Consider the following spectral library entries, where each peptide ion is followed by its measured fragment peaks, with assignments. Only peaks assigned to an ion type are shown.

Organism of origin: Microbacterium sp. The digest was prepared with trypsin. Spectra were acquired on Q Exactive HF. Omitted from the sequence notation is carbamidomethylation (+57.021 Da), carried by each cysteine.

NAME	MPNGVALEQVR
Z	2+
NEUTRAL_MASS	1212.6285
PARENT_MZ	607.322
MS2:
86.097 : 359 <imm. L/I>, 87.056 : 67 <imm. N>, 104.053 : 598 <imm. M>, 172.071 : 66 <int. NG>, 175.119 : 342 <y1>, 201.106 : 248 <a2>, 212.102 : 312 <int. PN>, 229.099 : 61 <b2>
269.124 : 215 <int. PNG>, 343.147 : 55 <b3>, 368.192 : 167 <int. PNGV>, 402.247 : 72 <y3>, 471.237 : 70 <a5>, 499.234 : 54 <b5>, 531.288 : 180 <y4>, 541.802 : 67 <y10^2+>
644.374 : 228 <y5>, 715.409 : 999 <y6>, 814.480 : 188 <y7>, 871.500 : 426 <y8>, 985.538 : 546 <y9>, 1082.595 : 205 <y10>
Conf.: confident